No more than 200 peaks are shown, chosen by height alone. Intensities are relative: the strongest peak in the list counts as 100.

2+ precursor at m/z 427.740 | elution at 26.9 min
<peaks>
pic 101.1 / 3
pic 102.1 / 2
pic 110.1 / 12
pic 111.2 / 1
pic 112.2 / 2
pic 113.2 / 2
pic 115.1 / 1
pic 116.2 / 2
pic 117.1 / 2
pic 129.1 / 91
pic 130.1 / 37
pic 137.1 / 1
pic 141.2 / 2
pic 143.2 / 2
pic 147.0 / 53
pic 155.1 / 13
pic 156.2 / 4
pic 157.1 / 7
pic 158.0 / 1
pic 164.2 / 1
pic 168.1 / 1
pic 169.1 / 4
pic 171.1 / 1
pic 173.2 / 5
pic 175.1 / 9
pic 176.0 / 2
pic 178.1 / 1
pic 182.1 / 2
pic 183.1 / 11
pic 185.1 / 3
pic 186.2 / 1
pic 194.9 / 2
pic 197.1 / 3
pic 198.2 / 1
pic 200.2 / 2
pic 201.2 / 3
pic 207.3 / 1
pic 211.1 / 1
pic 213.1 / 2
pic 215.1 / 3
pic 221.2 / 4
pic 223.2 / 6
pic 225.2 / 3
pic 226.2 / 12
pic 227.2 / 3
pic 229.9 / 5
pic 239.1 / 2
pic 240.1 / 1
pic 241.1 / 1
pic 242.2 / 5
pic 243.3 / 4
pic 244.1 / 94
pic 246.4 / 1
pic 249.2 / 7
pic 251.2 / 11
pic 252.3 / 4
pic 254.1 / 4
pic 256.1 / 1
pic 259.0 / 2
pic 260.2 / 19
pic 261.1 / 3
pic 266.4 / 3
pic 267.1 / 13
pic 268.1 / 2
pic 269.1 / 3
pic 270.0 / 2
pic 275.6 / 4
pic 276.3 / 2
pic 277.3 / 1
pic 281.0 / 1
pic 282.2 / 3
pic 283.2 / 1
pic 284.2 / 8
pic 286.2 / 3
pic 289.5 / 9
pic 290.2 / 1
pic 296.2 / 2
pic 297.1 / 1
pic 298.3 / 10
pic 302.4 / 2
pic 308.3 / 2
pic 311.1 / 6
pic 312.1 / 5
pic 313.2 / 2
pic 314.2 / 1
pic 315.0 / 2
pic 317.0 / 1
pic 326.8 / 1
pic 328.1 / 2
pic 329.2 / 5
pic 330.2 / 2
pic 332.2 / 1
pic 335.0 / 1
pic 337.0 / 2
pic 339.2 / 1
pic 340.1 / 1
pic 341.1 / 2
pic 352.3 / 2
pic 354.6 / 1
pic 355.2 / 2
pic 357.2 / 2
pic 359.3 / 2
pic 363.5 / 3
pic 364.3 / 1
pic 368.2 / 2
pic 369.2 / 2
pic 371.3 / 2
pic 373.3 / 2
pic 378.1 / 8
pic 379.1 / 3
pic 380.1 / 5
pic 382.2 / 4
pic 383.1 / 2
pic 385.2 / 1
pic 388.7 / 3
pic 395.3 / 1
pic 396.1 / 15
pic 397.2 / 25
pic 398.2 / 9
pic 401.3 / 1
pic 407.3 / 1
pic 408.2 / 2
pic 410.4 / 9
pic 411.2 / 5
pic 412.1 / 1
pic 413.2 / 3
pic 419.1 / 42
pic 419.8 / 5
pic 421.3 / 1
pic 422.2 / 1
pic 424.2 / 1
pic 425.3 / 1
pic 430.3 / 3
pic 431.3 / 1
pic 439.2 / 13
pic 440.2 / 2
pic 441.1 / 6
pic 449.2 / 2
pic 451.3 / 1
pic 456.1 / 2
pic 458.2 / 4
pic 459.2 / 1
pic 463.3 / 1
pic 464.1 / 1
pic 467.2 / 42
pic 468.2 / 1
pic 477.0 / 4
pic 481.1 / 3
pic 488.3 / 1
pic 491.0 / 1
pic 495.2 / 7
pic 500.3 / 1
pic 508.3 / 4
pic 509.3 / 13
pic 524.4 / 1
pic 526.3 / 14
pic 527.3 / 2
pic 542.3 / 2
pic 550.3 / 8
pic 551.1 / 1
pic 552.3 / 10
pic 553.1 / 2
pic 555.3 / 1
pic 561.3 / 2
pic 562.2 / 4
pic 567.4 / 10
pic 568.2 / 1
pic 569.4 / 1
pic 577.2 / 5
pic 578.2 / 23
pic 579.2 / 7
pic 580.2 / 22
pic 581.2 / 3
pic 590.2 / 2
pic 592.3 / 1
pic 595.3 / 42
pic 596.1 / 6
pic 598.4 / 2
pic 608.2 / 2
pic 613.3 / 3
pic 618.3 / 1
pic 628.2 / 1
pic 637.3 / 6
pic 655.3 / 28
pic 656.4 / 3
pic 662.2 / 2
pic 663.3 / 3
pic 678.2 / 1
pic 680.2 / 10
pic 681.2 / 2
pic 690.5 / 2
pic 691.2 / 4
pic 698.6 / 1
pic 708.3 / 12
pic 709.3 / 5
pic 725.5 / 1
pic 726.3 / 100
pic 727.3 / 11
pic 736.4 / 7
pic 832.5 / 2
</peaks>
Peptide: KAEEHIK
Confidence: near certain, 99%
Chemical formula: C37H63N11O12
Theoretical neutral mass: 853.4658 Da
Cleavages seen: 6 of 6
Neutral mass: 853.465 Da
Order not shown by the fragments: none
Interpreted peaks: 101.1 -> a1 | 110.1 -> imm(H) | 129.1 -> y1-H2O | 147.0 -> y1 | 183.1 -> b2-NH3 | 260.2 -> y2 | 298.3 -> b5++ | 311.1 -> b3-H2O | 329.2 -> b3 | 397.2 -> y3 | 398.2 -> y3 M+1 | 441.1 -> b4-NH3 | 458.2 -> b4 | 459.2 -> b4 M+1 | 508.3 -> y4-H2O | 509.3 -> y4-NH3 | 526.3 -> y4 | 527.3 -> y4 M+1 | 577.2 -> b5-H2O | 578.2 -> b5-NH3 | 579.2 -> b5-NH3 M+1 | 595.3 -> b5 | 596.1 -> b5 M+1 | 637.3 -> y5-H2O | 655.3 -> y5 | 656.4 -> y5 M+1 | 708.3 -> b6 | 726.3 -> y6 | 727.3 -> y6 M+1

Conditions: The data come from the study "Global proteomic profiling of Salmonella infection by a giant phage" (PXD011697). The sample material stems from Salmonella phage SPN3US. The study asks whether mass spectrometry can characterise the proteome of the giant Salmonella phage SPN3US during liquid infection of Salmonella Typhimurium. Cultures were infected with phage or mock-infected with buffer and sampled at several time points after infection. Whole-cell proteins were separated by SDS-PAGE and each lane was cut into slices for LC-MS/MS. Proteolysis: trypsin. The instrument was Orbitrap Fusion Lumos. MS2 resolution: low (0.5 m/z tolerance).